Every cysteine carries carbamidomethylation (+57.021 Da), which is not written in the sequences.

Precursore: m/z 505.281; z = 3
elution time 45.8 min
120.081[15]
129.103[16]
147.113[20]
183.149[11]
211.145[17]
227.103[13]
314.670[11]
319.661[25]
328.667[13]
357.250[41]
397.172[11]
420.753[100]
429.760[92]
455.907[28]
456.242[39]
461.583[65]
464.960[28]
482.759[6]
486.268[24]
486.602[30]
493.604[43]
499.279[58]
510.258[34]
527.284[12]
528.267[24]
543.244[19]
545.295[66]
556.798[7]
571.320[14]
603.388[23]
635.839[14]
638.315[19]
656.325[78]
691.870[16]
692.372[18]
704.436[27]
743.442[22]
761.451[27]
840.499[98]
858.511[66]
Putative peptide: IPESTQPGTVFPLK, 0.99
PTMs: none
Calculated monoisotopic mass: 1512.8188 Da
Cleavages seen: 8 of 13
From protein: Protocadherin beta-5 (PCDHB5, Q9Y5E4)
Position in protein: 142-155
Protein's organism: Homo sapiens
Order not shown by the fragments: I1-P2, E3-T5, V10-F11, P12-L13
Annotation:
y8-H2O²⁺ 420.753
y8-H2O 840.499
y8²⁺ 429.760
b6 656.325
y8 858.511
parent-H2O³⁺ 499.279
y3 357.250
b5-H2O 510.258
y7 761.451
y6 704.436
b5 528.267
y5 603.388
y7-H2O 743.442
y1 147.113
int PESTQ 543.244
b6-H2O 638.315
y13-H2O²⁺ isotope 692.372
b2 211.145
y13-H2O²⁺ 691.870
y1-H2O 129.103
imm. F 120.081
int PE 227.103
a2 183.149

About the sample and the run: The material is from Homo sapiens. Digestion of the proteins employed trypsin. Spectra were acquired by HCD fragmentation.